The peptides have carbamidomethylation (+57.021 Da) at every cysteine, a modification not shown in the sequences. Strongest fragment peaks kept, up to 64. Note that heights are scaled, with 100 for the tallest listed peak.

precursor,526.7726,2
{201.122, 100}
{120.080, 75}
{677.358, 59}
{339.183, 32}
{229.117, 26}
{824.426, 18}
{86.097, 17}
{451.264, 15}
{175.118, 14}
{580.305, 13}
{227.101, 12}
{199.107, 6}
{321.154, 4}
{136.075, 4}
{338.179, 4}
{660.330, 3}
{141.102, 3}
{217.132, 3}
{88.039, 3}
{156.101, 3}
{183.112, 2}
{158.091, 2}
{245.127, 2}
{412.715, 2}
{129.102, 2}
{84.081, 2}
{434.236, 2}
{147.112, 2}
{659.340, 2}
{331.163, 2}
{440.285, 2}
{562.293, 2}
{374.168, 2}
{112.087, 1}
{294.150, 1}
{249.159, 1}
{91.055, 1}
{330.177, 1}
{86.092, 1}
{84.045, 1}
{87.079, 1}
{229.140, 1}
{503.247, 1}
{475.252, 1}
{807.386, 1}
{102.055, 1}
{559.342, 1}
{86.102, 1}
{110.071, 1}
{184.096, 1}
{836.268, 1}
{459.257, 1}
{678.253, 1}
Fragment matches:
y(1) +R: 175.118
y(2) +Y: 338.179
y(3) +L: 451.264
y(4) +E: 580.305
y(5) +P: 677.358
y(5)++: 339.183
y(6) +F: 824.426
y(6)++: 412.715
b(2) +DI: 229.117
y(1)-NH3: 158.091
y(2)-NH3: 321.154
y(3)-NH3: 434.236
y(4)-H2O: 562.293
y(5)-NH3: 660.330
y(5)-H2O++: 330.177
a(1): 88.039
a(2): 201.122
internal PE-CO: 199.107
internal FP-CO: 217.132
internal PE: 227.101
internal FP: 245.127
internal FPE: 374.168
internal PELY: 503.247
E-H2O immonium: 84.045
L/I immonium: 86.097
E immonium: 102.055
R-NH3 immonium: 112.087
F immonium: 120.080
Y immonium: 136.075
Best hit: DIFPELYR
Match probability: 99%
Alternatives: none in contention
Modifications: none
Chemical formula: C50H73N11O14
Calculated mass: 1051.5338 Da
Precursor mass error: -3.0 ppm
Matched intensity: 92%
Cleavages seen: 6 of 7
Source protein: Aspartyl/glutamyl-tRNA(Asn/Gln) amidotransferase subunit B (gatB, A0A0K2GFU3)
Species: Nitrospira moscoviensis
Observed mass: 1051.531 Da
Stretches of unproven order: D1-I2

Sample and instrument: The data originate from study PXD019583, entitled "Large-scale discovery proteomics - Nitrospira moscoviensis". Sample: Nitrospira moscoviensis. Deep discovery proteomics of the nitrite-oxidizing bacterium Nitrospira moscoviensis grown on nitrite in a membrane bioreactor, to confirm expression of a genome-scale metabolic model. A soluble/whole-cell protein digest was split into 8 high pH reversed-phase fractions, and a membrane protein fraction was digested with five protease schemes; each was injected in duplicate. Recorded for this sample: run type: fraction series; strain: M-1; genome: NZ_CP011801.1; material: cells; medium: NOB mineral salts medium with nitrite; setting: membrane bioreactor, steady state; extract: soluble protein fraction, high pH reversed-phase fractionated; fraction: high pH fraction 4. Enzyme: trypsin. Instrument for these spectra: Q Exactive.